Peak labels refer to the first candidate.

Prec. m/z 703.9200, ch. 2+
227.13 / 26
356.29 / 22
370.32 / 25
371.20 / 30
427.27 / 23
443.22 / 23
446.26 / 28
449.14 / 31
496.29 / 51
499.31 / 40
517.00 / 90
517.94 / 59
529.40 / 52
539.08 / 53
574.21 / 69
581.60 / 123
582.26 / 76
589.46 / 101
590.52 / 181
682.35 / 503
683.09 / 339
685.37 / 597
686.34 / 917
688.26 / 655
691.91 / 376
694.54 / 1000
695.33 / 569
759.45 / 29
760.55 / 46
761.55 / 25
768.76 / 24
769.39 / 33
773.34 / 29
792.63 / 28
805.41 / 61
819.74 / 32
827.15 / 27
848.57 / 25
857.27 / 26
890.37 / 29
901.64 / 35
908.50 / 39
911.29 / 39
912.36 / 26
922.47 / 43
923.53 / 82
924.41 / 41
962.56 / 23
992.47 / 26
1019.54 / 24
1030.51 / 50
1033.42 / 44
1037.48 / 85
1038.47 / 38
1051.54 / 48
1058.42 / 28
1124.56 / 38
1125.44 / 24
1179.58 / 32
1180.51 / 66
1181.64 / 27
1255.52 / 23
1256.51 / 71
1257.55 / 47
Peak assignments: {"y3 +SK[+4.0251]K[+4.0251]": 370.32, "y4 +E": 499.31, "y6 +K[+4.0251]E": 760.55, "y7 +Y": 923.53, "y8 +Q": 1051.54, "y9 +E": 1180.51, "y9++": 590.52, "b2 +LL": 227.13, "b3 +E": 356.29, "b7": 908.50, "b8 +E": 1037.48, "b9 +S": 1124.56, "b7-H2O": 890.37, "b8-H2O": 1019.54, "p-H2O++": 694.54, "y6 iso1": 761.55, "y7 iso1": 924.41, "b8 iso1": 1038.47, "b9 iso1": 1125.44, "y9 iso1": 1181.64}
Leading candidate: LLEQYK[+4.0251]EESK[+4.0251]K[+4.0251]
Chance of being right: 0.99
Chemical formula: C62H91[2H]12N15O21
Calculated mass: 1405.8206 Da
Precursor error: +3.4 ppm
Bond coverage: 7 of 10
Protein: Heterogeneous nuclear ribonucleoprotein U (HNRNPU, Q00839)
Position in protein: 665-675
Order not fixed by the main ion series: K6-E7

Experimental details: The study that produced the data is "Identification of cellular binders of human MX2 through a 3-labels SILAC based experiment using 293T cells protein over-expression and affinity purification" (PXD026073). The origin of the sample is Homo sapiens. Recorded for this sample: strain: 293T; material: cell lysate; extract: streptavidin affinity purification. The protease here was trypsin. Spectra from LTQ Orbitrap Velos. Fragments were measured at unit resolution, so match them within 0.5 m/z.